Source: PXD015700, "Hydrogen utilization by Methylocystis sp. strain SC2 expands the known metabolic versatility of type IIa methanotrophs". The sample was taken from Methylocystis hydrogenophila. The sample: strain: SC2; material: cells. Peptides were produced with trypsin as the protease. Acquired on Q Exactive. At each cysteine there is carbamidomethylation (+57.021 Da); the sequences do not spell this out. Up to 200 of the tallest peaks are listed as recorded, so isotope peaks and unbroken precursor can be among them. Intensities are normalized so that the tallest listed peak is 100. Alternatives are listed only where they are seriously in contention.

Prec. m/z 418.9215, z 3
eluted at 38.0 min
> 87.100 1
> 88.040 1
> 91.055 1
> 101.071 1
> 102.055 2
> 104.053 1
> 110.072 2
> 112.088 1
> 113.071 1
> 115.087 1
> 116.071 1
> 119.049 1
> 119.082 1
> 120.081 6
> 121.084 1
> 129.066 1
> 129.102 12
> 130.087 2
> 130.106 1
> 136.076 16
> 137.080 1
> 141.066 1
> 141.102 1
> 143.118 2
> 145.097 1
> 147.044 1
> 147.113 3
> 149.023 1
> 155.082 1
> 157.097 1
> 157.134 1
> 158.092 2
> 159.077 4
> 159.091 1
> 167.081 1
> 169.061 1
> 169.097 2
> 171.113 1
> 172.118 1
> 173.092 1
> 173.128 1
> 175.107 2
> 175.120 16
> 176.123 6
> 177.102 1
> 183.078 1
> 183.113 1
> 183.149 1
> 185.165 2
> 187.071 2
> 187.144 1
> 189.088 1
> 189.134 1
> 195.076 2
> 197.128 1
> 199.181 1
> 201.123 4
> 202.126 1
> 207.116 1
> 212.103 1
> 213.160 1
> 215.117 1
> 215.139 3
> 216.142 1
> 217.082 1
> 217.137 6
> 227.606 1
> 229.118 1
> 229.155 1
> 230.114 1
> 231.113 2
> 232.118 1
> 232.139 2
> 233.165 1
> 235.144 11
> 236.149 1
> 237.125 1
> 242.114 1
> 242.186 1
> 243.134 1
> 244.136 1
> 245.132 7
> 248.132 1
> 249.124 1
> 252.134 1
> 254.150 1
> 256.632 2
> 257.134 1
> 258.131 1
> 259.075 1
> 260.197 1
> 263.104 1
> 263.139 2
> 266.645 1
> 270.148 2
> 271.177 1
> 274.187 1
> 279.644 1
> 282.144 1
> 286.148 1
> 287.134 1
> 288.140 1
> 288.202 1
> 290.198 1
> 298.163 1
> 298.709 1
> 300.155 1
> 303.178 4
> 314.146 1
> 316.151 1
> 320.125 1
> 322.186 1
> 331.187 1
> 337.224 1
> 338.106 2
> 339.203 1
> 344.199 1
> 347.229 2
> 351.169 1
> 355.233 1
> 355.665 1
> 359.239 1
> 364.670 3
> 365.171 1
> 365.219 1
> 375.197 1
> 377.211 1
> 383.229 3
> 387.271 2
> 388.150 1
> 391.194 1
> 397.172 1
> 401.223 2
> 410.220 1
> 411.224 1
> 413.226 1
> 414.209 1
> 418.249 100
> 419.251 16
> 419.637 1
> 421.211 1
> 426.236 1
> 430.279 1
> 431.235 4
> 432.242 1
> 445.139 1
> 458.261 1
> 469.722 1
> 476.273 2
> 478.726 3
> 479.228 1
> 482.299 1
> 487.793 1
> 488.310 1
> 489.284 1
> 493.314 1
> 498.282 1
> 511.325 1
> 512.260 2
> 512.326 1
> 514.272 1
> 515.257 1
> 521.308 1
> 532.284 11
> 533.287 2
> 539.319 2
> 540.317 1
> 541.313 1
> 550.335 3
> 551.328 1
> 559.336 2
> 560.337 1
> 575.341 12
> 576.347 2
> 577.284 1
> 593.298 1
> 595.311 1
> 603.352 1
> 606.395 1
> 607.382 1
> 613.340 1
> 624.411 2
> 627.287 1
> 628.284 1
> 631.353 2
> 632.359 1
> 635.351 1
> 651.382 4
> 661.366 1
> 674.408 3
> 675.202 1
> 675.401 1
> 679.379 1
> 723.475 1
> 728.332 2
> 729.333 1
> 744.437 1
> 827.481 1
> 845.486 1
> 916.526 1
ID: LKPATLVTQAGR (99%)
PTMs: none
Calculated monoisotopic mass: 1253.7456 Da
Bonds covered: 10 of 11
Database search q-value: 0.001
Source protein: Cystathionine beta-lyase (metC, A0ABX6EDY7)
Residues: 12-23
Precursor neutral mass: 1253.743 Da
Order not fixed by the main ion series: L1-K2
Fragment assignments: 175.12 = y(1)+, 232.14 = y(2)+, 303.18 = y(3)+, 431.24 = y(4)+, 532.28 = y(5)+, 266.65 = y(5)++, 631.35 = y(6)+, 744.44 = y(7)+, 845.49 = y(8)+, 916.53 = y(9)+, 242.19 = b(2)+, 511.33 = b(5)+, 624.41 = b(6)+, 723.48 = b(7)+, 158.09 = y(1)-NH3+, 215.12 = y(2)-NH3+, 286.15 = y(3)-NH3+, 413.23 = y(4)-H2O+, 414.21 = y(4)-NH3+, 514.27 = y(5)-H2O+, 515.26 = y(5)-NH3+, 258.13 = y(5)-NH3++, 613.34 = y(6)-H2O+, 827.48 = y(8)-H2O+, 498.28 = y(10)-H2O++, 197.13 = b(4)-NH3++, 493.31 = b(5)-H2O+, 606.40 = b(6)-H2O+, 607.38 = b(6)-NH3+, 101.07 = imm Q, 112.09 = imm R-NH3, 432.24 = y(4)+ isotope, 512.33 = b(5)+ isotope, 533.29 = y(5)+ isotope, 632.36 = y(6)+ isotope